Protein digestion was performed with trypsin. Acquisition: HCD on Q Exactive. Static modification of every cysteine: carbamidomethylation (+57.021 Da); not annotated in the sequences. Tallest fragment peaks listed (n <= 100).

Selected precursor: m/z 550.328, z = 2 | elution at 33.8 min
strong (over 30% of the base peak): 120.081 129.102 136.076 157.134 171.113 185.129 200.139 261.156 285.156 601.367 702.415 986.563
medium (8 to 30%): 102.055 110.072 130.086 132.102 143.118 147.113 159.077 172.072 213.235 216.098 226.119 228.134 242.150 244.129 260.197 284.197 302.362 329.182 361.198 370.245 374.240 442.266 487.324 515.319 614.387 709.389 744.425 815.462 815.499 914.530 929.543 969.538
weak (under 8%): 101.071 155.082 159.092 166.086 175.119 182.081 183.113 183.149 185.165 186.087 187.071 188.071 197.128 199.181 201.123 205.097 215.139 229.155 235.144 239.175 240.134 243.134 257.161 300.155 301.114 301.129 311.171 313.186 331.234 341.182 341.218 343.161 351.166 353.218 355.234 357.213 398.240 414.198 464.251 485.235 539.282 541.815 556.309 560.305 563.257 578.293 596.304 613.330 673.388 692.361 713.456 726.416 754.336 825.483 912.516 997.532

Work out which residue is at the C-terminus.
Lysine, symbol K.

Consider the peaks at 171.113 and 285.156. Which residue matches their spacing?
Observed 114.043, residue mass 114.043, matched to asparagine (N).

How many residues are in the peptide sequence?
10 residues.

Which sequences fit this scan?
LGNLTNLLNK
Match probability: 0.99

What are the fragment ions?
129.102 is y1-H2O, 130.086 is y1-NH3, 143.118 is a2, 147.113 is y1, 171.113 is b2, 172.072 is int. GN, 197.128 is int. LT-H2O, 200.139 is int. NL-CO, 215.139 is int. LT, 216.098 is int. TN, 228.134 is int. NL, 244.129 is y2-NH3, 257.161 is a3, 261.156 is y2, 285.156 is b3, 311.171 is int. NLT-H2O, 329.182 is int. NLT, 341.218 is int. NLL, 357.213 is y3-NH3, 370.245 is a4, 374.240 is y3, 398.240 is b4, 442.266 is int. LTNL, 487.324 is y4, 541.815 is parent-NH3++, 596.304 is b6-NH3, 601.367 is y5, 613.330 is b6, 702.415 is y6, 709.389 is b7-NH3, 726.416 is b7, 815.499 is y7, 912.516 is y8-NH3, 929.543 is y8, 969.538 is y9-NH3, 986.563 is y9

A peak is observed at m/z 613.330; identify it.
The identity of the m/z 613.330 peak is b6: the first 6 residues (LGNLTN), charge 1+.